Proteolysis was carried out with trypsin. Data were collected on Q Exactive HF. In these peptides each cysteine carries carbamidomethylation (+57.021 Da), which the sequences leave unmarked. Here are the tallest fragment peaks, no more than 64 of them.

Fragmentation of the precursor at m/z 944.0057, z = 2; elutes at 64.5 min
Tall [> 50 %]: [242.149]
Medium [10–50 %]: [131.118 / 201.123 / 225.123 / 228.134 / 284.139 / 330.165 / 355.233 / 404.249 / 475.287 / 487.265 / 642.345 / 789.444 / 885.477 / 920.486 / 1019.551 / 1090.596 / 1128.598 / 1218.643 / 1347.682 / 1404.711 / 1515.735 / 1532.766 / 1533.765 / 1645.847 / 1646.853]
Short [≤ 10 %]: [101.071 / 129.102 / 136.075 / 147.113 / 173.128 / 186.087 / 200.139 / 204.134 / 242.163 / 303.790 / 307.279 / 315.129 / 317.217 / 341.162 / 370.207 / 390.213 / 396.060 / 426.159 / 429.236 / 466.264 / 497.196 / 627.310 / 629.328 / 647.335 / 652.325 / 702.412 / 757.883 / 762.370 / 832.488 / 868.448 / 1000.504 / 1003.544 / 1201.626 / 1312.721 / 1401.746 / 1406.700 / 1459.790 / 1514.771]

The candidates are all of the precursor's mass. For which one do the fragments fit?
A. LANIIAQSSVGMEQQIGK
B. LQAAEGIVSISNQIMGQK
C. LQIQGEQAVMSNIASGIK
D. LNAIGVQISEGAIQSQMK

LQIQGEQAVMSNIASGIK, choice C.

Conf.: near certain
Marked peaks: 101.071 is immonium Q | 129.102 is y1-H2O | 147.113 is y1 | 186.087 is QG internal | 200.139 is NI-CO internal | 225.123 is b2-NH3 | 228.134 is NI internal | 242.149 is b2 | 315.129 is QGE internal | 317.217 is y3 | 355.233 is b3 | 370.207 is QIQ internal | 404.249 is y4 | 466.264 is b4-NH3 | 475.287 is y5 | 652.325 is b6-NH3 | 702.412 is y7 | 757.883 is y15-H2O 2+ | 789.444 is y8 | 868.448 is b8 | 920.486 is y9 | 1019.551 is y10 | 1090.596 is y11 | 1201.626 is y12-NH3 | 1218.643 is y12 | 1347.682 is y13 | 1404.711 is y14 | 1514.771 is y15-H2O | 1515.735 is y15-NH3 | 1532.766 is y15 | 1533.765 is y15 13C | 1645.847 is y16 | 1646.853 is y16 13C